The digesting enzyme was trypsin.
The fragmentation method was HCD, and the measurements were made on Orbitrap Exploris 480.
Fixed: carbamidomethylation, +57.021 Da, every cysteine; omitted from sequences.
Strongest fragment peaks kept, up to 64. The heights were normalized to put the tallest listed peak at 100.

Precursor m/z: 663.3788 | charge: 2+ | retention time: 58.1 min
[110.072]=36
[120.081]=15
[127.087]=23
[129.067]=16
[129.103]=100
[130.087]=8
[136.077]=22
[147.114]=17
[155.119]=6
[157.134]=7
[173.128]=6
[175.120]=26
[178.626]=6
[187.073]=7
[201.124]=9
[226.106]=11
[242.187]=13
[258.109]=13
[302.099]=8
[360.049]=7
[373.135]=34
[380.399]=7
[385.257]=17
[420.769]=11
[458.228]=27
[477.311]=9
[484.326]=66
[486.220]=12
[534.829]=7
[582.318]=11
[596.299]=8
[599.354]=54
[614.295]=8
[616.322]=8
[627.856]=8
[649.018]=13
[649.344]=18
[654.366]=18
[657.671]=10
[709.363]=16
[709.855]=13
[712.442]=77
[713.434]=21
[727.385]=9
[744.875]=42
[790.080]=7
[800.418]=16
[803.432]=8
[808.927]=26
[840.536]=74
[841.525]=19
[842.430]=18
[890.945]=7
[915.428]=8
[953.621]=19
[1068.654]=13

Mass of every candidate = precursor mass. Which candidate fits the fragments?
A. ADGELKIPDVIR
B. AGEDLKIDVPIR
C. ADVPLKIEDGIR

Final answer: B, AGEDLKIDVPIR. b and y ions matched: 12 for A, 17 for B and 3 for C.

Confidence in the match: 0.99
Ions assigned:
b2	129.07
y1	175.12
internal GE	187.07
internal LK	242.19
b3	258.11
internal GED	302.10
b4	373.14
y3	385.26
y7++	420.77
a5	458.23
y8++	477.31
y4	484.33
b5	486.22
y9++	534.83
y5-NH3	582.32
b6-H2O	596.30
y5	599.35
y11++	627.86
prec-H2O++	654.37
y6	712.44
y7	840.54
b8	842.43
y8	953.62
y9	1068.65